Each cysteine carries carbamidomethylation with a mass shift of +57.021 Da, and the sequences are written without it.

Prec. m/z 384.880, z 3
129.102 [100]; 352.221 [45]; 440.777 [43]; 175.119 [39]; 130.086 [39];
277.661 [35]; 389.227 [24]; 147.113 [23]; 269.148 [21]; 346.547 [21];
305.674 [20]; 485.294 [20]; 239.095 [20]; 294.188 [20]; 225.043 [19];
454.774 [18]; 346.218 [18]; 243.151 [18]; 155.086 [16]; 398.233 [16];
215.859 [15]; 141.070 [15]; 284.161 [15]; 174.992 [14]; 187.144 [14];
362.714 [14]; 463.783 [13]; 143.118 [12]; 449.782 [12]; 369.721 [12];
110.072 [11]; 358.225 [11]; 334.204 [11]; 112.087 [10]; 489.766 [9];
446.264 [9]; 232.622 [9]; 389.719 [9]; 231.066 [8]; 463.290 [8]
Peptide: no peptide assigned
Neutral mass: 1151.618 Da

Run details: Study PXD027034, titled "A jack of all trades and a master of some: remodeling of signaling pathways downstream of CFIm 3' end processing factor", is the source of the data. Sample from Homo sapiens. Sample details: material: cultured cells (cell line). The experiment used Q Exactive HF as its mass spectrometer.